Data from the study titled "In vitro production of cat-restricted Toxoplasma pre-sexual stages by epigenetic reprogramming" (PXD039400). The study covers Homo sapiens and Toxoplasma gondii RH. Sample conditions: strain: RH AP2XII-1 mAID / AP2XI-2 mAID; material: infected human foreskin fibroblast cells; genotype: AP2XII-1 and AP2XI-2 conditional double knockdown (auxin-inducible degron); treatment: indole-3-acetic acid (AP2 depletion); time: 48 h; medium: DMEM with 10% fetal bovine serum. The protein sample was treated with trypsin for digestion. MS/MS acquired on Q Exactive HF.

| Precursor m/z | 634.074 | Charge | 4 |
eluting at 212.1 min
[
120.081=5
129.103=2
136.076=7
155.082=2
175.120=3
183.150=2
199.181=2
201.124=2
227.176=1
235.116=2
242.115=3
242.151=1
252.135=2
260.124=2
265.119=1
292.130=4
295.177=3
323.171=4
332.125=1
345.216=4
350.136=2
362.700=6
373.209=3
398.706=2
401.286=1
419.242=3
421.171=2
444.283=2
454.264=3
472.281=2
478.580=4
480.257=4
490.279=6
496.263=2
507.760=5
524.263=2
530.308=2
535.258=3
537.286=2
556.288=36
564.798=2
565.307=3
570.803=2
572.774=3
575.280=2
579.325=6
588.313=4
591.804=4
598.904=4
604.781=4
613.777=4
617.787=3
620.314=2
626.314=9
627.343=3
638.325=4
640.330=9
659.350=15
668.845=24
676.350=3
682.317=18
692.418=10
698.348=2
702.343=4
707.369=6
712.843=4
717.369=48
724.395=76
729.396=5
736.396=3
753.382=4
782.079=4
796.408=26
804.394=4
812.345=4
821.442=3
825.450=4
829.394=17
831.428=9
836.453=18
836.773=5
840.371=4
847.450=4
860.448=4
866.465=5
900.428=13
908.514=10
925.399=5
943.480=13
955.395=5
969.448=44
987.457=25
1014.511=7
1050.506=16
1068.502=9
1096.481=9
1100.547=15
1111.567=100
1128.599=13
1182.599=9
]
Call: KGDSFFFASLPGPAPAFHANEVAR 0.99
Formula: C118H169N31O32
Theoretical neutral mass: 2532.2550 Da
Intensity explained: 56%
Bond coverage: 16 of 23
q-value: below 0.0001
Protein match: Transmembrane protein (TGVEG_237290, V4YS05)
Organism: Toxoplasma gondii
Fragment matches: imm. F at 120.081, int PG at 155.082, y1 at 175.120, int SL at 201.124, int PGP at 252.135, int PGPA at 323.171, int DSF-H2O at 332.125, int DSF at 350.136, y7(2+) at 398.706, y14(3+) at 478.580, y9(2+) at 507.760, int PAFHA at 524.263, b5 at 535.258, y10(2+) at 556.288, y5 at 588.313, y11(2+) at 591.804, y12(2+) at 640.330, y6 at 659.350, y13(2+) at 668.845, b13(2+) at 676.350, b6 at 682.317, y14(2+) at 717.369, y7 at 796.408, b7 at 829.394, b8 at 900.428, y8 at 943.480, b9-H2O at 969.448, b9 at 987.457, y9 at 1014.511, b10 at 1100.547, y10 at 1111.567, y11 at 1182.599
Likely also present: TTGIVLDSGDGVSHTVPIYEGYALPHAIMR, 5+, precursor 634.73. Ions: b3 at 260.124, b4 at 373.209, y3 at 419.242, b5 at 472.281, y4 at 490.279, y5 at 627.343, y6 at 724.395, y8 at 908.514, y10 at 1128.599